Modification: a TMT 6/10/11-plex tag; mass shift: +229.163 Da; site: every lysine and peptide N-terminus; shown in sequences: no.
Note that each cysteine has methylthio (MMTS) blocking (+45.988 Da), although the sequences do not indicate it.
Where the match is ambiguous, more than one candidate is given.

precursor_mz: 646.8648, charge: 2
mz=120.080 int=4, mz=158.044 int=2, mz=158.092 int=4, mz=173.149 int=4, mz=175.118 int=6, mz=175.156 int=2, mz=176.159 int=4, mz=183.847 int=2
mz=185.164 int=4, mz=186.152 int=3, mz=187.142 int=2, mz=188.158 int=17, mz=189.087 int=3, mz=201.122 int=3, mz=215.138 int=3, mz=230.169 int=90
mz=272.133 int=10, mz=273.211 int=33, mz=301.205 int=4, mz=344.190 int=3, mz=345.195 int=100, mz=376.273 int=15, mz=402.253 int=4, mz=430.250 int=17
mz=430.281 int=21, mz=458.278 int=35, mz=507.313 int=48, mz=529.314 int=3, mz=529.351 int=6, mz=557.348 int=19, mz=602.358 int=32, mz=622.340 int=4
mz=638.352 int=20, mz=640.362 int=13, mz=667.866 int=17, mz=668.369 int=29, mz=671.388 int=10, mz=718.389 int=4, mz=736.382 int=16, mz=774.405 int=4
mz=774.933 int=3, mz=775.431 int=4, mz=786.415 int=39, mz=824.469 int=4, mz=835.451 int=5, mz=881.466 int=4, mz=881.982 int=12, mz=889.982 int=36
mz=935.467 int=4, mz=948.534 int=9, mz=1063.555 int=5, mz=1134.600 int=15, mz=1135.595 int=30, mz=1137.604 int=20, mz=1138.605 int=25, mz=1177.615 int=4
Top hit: DLVNDMK
Confidence: 99%
Modifications: only the fixed ones; Bond coverage: 6 of 6; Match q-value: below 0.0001; Taxon: Rattus norvegicus; Precursor neutral mass: 1291.715 Da
Marked peaks: 376.273 -> y1 +K; 507.313 -> y2 +M; 622.340 -> y3 +D; 736.382 -> y4 +N; 835.451 -> y5 +V; 948.534 -> y6 +L; 345.195 -> b1 +D; 458.278 -> b2 +L; 557.348 -> b3 +V; 671.388 -> b4 +N; 786.415 -> b5 +D; 430.281 -> a2; 529.351 -> a3; 638.352 -> parent-NH3²⁺; 230.169 -> cleaved tag

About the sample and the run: The study covers Mus musculus and Rattus norvegicus. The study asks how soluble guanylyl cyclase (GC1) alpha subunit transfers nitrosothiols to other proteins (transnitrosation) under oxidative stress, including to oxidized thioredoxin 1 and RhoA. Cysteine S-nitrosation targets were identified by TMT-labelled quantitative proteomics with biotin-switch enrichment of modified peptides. Protease for the digest: trypsin. Spectrometer: Q Exactive HF.